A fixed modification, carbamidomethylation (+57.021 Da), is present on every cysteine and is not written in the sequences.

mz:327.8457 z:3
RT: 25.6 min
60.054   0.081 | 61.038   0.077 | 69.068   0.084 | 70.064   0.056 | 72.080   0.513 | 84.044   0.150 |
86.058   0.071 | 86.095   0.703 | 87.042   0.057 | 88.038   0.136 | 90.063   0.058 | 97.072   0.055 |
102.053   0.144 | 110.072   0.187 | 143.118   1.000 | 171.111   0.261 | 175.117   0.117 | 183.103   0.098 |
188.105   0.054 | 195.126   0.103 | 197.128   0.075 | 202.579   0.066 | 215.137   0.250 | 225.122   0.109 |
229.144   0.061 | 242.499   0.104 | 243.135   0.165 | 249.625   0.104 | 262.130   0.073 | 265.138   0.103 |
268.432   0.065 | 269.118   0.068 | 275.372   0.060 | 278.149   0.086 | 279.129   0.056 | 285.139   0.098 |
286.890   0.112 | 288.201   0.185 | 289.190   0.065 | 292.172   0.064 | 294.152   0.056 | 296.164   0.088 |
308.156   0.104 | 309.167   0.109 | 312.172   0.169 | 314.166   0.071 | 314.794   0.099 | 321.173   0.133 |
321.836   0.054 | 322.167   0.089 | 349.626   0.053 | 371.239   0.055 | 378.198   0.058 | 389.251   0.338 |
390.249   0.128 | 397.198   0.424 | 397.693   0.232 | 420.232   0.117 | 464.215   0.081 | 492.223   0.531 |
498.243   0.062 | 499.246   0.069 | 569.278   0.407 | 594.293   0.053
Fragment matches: y1 +R (175.117), y2 +H (312.172), y4 +AD (498.243), y4 2+ (249.625), y5 +A (569.278), y5 2+ (285.139), b2 +GI (171.111), y7-H2O 2+ (397.198), y7-NH3 2+ (397.693), a2 (143.118), parent-H2O 3+ (321.836), parent-NH3 3+ (322.167), int ELA (314.166), immonium E-H2O (84.044), immonium L/I (86.095), immonium D (88.038), immonium E (102.053), immonium H (110.072)
Matches:
* GIELAADHR [0.85]
PTMs: none
Molecular formula: C41H68N14O14
Theoretical neutral mass: 980.5039 Da
Mass error: +11.5 ppm
Matched intensity: 46%
Bond coverage: 5 of 8
Protein match: NAD-dependent epimerase/dehydratase family protein (galE, I3R531)
Position in protein: 219-227
Species: Haloferax mediterranei
Order taken from the database: G1-I2, E3-L4, A6-D7

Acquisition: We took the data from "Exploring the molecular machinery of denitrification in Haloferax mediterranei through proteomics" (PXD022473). The biological material was derived from Haloferax mediterranei ATCC 33500. Experimental condition: strain: R-4 (ATCC 33500); material: membrane fraction (detergent micelles); genotype: wild type; treatment: anaerobic with 50 mM nitrate (denitrifying); time: 6 days anaerobic incubation; medium: 20% salt water with 0.5% yeast extract; extract: Triton X-100 solubilised membrane proteins; method: reversed-phase peptide LC, positive ESI QTOF, Auto MS/MS. The digesting enzyme was trypsin. The spectra were recorded with CID fragmentation.